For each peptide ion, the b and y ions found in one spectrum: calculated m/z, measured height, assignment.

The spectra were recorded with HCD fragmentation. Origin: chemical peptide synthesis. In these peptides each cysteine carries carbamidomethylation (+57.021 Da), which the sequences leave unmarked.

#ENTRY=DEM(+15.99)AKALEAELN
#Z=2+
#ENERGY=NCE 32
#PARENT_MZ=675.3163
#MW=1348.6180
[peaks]
mz 133.061 ab 100 label y(1)
mz 246.145 ab 65 label y(2)
mz 1104.488 ab 43 label b(10)
mz 392.112 ab 30 label b(3)
mz 975.445 ab 28 label b(9)
mz 904.408 ab 26 label b(8)
mz 662.281 ab 22 label b(6)
mz 775.365 ab 22 label b(7)
mz 463.149 ab 19 label b(4)
mz 488.226 ab 17 label b(9)^2
mz 245.077 ab 11 label b(2)
mz 452.708 ab 11 label b(8)^2
mz 591.244 ab 8 label b(5)
mz 552.747 ab 5 label b(10)^2
mz 446.225 ab 3 label y(4)
mz 1217.572 ab 3 label b(11)
mz 375.187 ab 2 label y(3)
mz 575.267 ab 2 label y(5)
mz 388.186 ab 1 label b(7)^2

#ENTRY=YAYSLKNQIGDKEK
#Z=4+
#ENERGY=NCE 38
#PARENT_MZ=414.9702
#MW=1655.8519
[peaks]
mz 576.299 ab 100 label y(5)
mz 235.108 ab 62 label b(2)
mz 404.250 ab 62 label y(3)
mz 147.113 ab 50 label y(1)
mz 276.155 ab 38 label y(2)
mz 931.484 ab 38 label y(8)
mz 530.293 ab 25 label y(9)^2
mz 689.383 ab 25 label y(6)
mz 519.277 ab 12 label y(4)

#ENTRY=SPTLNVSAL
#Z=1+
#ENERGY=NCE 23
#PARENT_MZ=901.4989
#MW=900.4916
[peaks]
mz 612.335 ab 100 label b(6)
mz 513.267 ab 31 label b(5)
mz 770.404 ab 31 label b(8)
mz 699.367 ab 28 label b(7)
mz 503.282 ab 11 label y(5)
mz 399.224 ab 8 label b(4)
mz 616.366 ab 5 label y(6)
mz 286.140 ab 3 label b(3)
mz 290.171 ab 3 label y(3)
mz 717.414 ab 2 label y(7)
mz 814.467 ab 1 label y(8)

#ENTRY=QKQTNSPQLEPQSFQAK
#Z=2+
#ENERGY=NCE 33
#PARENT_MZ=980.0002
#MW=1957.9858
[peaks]
mz 805.420 ab 100 label y(7)
mz 1272.658 ab 40 label y(11)
mz 934.463 ab 20 label y(8)
mz 385.219 ab 17 label b(3)
mz 580.309 ab 14 label y(5)
mz 1359.690 ab 13 label y(12)
mz 346.208 ab 12 label y(3)
mz 218.150 ab 10 label y(2)
mz 493.277 ab 10 label y(4)
mz 1047.547 ab 10 label y(9)
mz 1154.580 ab 9 label b(10)
mz 257.161 ab 7 label b(2)
mz 687.342 ab 7 label b(6)
mz 1473.733 ab 6 label y(13)
mz 1574.781 ab 5 label y(14)
mz 147.113 ab 4 label y(1)
mz 486.267 ab 4 label b(4)
mz 600.310 ab 4 label b(5)
mz 708.367 ab 3 label y(6)
mz 915.971 ab 3 label y(16)^2
mz 1025.537 ab 3 label b(9)
mz 636.833 ab 2 label y(11)^2
mz 1175.605 ab 2 label y(10)
mz 577.794 ab 1 label b(10)^2
mz 906.947 ab 1 label b(16)^2
mz 912.453 ab 1 label b(8)

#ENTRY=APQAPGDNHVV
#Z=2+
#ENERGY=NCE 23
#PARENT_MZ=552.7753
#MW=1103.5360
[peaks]
mz 737.358 ab 100 label y(7)
mz 494.236 ab 64 label b(10)^2
mz 517.257 ab 59 label y(10)^2
mz 368.193 ab 58 label b(4)
mz 808.395 ab 30 label y(8)
mz 444.702 ab 28 label b(9)^2
mz 297.156 ab 21 label b(3)
mz 369.182 ab 16 label y(7)^2
mz 169.097 ab 11 label b(2)
mz 936.453 ab 11 label y(9)
mz 468.730 ab 9 label y(9)^2
mz 888.396 ab 9 label b(9)
mz 468.257 ab 5 label y(4)
mz 217.155 ab 4 label y(2)
mz 637.294 ab 4 label b(7)
mz 640.305 ab 3 label y(6)
mz 465.246 ab 2 label b(5)
mz 522.267 ab 2 label b(6)
mz 751.337 ab 2 label b(8)
mz 118.086 ab 1 label y(1)

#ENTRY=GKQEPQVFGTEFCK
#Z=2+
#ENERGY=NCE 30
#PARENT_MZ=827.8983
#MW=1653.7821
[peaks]
mz 1212.572 ab 100 label y(10)
mz 888.392 ab 44 label y(7)
mz 443.225 ab 41 label b(4)
mz 741.324 ab 33 label y(6)
mz 307.143 ab 26 label y(2)
mz 186.124 ab 25 label b(2)
mz 314.182 ab 24 label b(3)
mz 987.460 ab 19 label y(8)
mz 454.212 ab 17 label y(3)
mz 1341.614 ab 17 label y(11)
mz 606.790 ab 14 label y(10)^2
mz 767.405 ab 11 label b(7)
mz 583.254 ab 9 label y(4)
mz 147.113 ab 8 label y(1)
mz 684.302 ab 7 label y(5)
mz 914.473 ab 5 label b(8)
mz 1201.585 ab 5 label b(11)
mz 1348.653 ab 5 label b(12)
mz 668.336 ab 4 label b(6)
mz 799.388 ab 4 label y(13)^2
mz 1115.519 ab 4 label y(9)
mz 1469.673 ab 4 label y(12)
mz 601.296 ab 2 label b(11)^2
mz 735.340 ab 2 label y(12)^2
mz 971.495 ab 2 label b(9)
mz 1072.542 ab 2 label b(10)
mz 1508.684 ab 2 label b(13)
mz 540.278 ab 1 label b(5)

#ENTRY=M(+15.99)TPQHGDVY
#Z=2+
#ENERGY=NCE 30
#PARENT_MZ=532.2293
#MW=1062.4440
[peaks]
mz 815.368 ab 100 label y(7)
mz 182.081 ab 81 label y(1)
mz 249.090 ab 58 label b(2)
mz 882.377 ab 40 label b(8)
mz 783.309 ab 37 label b(7)
mz 590.257 ab 20 label y(5)
mz 392.158 ab 18 label b(7)^2
mz 281.150 ab 17 label y(2)
mz 408.188 ab 9 label y(7)^2
mz 441.692 ab 8 label b(8)^2
mz 611.261 ab 6 label b(5)

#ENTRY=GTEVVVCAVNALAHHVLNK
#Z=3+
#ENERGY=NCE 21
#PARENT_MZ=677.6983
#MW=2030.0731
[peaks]
mz 822.954 ab 100 label y(15)^2
mz 773.420 ab 98 label y(14)^2
mz 723.885 ab 46 label y(13)^2
mz 872.488 ab 36 label y(16)^2
mz 387.187 ab 33 label b(4)
mz 288.119 ab 24 label b(3)
mz 486.256 ab 22 label b(5)
mz 937.009 ab 16 label y(17)^2
mz 159.076 ab 11 label b(2)
mz 585.324 ab 9 label b(6)
mz 643.870 ab 8 label y(12)^2
mz 608.352 ab 5 label y(11)^2
mz 131.081 ab 4 label y(2)^2
mz 558.817 ab 3 label y(10)^2
mz 147.113 ab 2 label y(1)
mz 745.355 ab 2 label b(7)
mz 261.156 ab 1 label y(2)

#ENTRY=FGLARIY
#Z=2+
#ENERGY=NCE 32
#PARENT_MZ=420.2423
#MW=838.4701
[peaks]
mz 692.409 ab 100 label y(6)
mz 522.303 ab 39 label y(4)
mz 635.388 ab 33 label y(5)
mz 205.097 ab 12 label b(2)
mz 451.266 ab 6 label y(3)
mz 545.319 ab 6 label b(5)
mz 182.081 ab 3 label y(1)
mz 295.165 ab 2 label y(2)
mz 273.163 ab 1 label b(5)^2
mz 318.181 ab 1 label b(3)

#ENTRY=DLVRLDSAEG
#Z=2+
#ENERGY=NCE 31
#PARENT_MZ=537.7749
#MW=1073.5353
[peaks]
mz 870.468 ab 100 label b(8)
mz 799.431 ab 35 label b(7)
mz 712.399 ab 19 label b(6)
mz 229.118 ab 17 label b(2)
mz 846.432 ab 12 label y(8)
mz 205.082 ab 11 label y(2)
mz 484.288 ab 9 label b(4)
mz 747.363 ab 6 label y(7)
mz 400.219 ab 5 label b(7)^2
mz 597.372 ab 5 label b(5)
mz 276.119 ab 3 label y(3)
mz 435.738 ab 3 label b(8)^2
mz 999.511 ab 3 label b(9)
mz 328.187 ab 2 label b(3)
mz 356.703 ab 1 label b(6)^2
mz 500.259 ab 1 label b(9)^2

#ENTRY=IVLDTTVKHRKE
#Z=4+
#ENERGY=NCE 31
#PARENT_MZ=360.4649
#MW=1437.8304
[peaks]
mz 557.304 ab 100 label y(9)^2
mz 499.791 ab 52 label y(8)^2
mz 569.315 ab 49 label y(4)
mz 613.846 ab 44 label y(10)^2
mz 697.410 ab 38 label y(5)
mz 449.267 ab 23 label y(7)^2
mz 398.743 ab 17 label y(6)^2
mz 213.160 ab 15 label b(2)
mz 796.479 ab 14 label y(6)
mz 349.209 ab 12 label y(5)^2
mz 432.257 ab 12 label y(3)
mz 897.526 ab 7 label y(7)
mz 285.161 ab 5 label y(4)^2
mz 276.155 ab 4 label y(2)
mz 148.060 ab 2 label y(1)
mz 409.567 ab 2 label y(10)^3
mz 435.768 ab 2 label b(8)^2
mz 441.271 ab 2 label b(4)
mz 998.574 ab 1 label y(8)

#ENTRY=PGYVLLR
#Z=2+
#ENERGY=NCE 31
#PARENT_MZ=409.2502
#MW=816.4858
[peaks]
mz 720.440 ab 100 label y(6)
mz 663.419 ab 32 label y(5)
mz 155.081 ab 27 label b(2)
mz 500.355 ab 26 label y(4)
mz 401.287 ab 19 label y(3)
mz 175.119 ab 15 label y(1)
mz 318.145 ab 12 label b(3)
mz 288.203 ab 5 label y(2)
mz 417.213 ab 2 label b(4)
mz 530.297 ab 1 label b(5)

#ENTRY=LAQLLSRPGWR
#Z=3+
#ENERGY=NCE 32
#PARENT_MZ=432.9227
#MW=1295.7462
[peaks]
mz 592.338 ab 100 label y(10)^2
mz 556.820 ab 97 label y(9)^2
mz 492.791 ab 46 label y(8)^2
mz 436.248 ab 32 label y(7)^2
mz 175.119 ab 23 label y(1)
mz 185.128 ab 20 label b(2)
mz 515.273 ab 17 label y(4)
mz 379.706 ab 16 label y(6)^2
mz 313.187 ab 7 label b(3)
mz 361.198 ab 1 label y(2)
mz 758.406 ab 1 label y(6)
mz 871.490 ab 1 label y(7)